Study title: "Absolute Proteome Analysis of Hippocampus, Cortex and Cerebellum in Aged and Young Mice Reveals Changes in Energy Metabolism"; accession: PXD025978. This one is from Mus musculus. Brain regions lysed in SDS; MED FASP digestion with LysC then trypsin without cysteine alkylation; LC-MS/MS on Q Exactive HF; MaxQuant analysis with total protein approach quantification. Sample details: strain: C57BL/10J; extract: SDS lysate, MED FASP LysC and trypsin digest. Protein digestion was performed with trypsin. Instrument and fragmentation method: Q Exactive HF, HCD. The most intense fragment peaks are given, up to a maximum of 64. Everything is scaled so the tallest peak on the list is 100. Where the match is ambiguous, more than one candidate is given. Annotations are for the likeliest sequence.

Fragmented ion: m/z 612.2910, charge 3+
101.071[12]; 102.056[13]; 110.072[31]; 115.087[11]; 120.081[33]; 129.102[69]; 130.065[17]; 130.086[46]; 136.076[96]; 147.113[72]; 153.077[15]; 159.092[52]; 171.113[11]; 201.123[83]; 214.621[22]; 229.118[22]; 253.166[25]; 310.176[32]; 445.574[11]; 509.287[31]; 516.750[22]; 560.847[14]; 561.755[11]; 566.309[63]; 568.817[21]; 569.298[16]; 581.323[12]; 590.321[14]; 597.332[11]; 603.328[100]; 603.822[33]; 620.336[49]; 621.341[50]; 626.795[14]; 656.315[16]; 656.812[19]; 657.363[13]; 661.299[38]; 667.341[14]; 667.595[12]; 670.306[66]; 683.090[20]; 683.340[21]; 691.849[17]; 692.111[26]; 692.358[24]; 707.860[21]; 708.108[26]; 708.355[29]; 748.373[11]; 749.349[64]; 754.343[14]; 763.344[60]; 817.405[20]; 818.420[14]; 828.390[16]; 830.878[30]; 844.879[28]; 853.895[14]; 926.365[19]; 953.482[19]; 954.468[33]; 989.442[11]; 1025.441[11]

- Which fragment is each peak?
  102.06 imm E; 129.10 y(1)-H2O; 130.09 y(1)-NH3; 136.08 imm Y; 147.11 y(1); 159.09 imm W; 214.62 b(3)²⁺; 310.18 y(2); 516.75 b(9)²⁺; 626.80 b(11)²⁺; 661.30 b(12)-H2O²⁺; 670.31 b(12)²⁺; 754.34 b(13)-H2O²⁺; 763.34 b(13)²⁺; 830.88 y(14)-H2O²⁺; 844.88 b(14)²⁺; 989.44 y(8)

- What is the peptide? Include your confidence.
  RRDSAPYGEYGSWYK (confident, 99%)

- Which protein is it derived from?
  Kinesin light chain (Klc2, Q91YS4), residues 425 to 439.

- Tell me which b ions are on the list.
  b3, b9, b11, b12, b13 and b14.

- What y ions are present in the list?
  y1, y2 and y8.